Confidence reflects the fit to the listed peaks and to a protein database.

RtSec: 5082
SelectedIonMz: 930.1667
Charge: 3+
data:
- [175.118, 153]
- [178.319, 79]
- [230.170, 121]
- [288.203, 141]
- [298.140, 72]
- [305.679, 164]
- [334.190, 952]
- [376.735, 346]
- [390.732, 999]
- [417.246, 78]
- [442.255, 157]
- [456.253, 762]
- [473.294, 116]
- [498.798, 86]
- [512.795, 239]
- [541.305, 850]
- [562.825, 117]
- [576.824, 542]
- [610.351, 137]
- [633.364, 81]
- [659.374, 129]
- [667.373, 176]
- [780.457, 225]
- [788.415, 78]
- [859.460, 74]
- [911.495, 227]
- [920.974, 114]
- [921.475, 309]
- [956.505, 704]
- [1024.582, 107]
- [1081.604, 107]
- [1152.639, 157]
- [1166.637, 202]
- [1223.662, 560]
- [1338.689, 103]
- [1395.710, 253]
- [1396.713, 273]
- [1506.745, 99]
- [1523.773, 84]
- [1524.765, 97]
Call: [+229.1629]-AATHGLMLGALQGDGPLPAELEELR
Est. probability: 99%
Chemical formula: C119[13C]4H203N32[15N]O38S
Share of listed intensity explained: 88%
Observed mass: 2787.478 Da
Residues whose order the peaks leave open: A1-T3, P16-L17, L21-E22
Fragment annotation:
  175.118 y1
  230.170 cleaved tag
  288.203 y2
  298.140 int(PAE)
  305.679 b4^2+
  334.190 b5^2+
  390.732 b6^2+
  417.246 y3
  456.253 b7^2+
  473.294 b3
  512.795 b8^2+
  541.305 b9^2+
  576.824 b10^2+
  610.351 b4
  633.364 b11^2+
  659.374 y5
  667.373 b5
  780.457 b6
  788.415 y6
  859.460 y7
  911.495 b7
  956.505 y8
  1024.582 b8
  1081.604 b9
  1152.639 b10
  1166.637 y10
  1223.662 y11
  1338.689 y12
  1395.710 y13
  1396.713 y13 iso1
  1506.745 y14-17
  1523.773 y14
  1524.765 y14 iso1

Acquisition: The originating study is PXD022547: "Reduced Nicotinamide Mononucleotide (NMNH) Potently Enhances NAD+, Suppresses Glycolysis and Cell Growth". The analysed material came from Homo sapiens. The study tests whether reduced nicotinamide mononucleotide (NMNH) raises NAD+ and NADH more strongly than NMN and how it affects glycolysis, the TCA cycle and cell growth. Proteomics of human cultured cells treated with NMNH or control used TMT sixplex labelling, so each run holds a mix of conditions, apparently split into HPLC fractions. Recorded for this sample: material: cultured cells. Peptides were generated by digestion with trypsin. The measurements used Orbitrap Fusion Lumos as the mass spectrometer and HCD for fragmentation.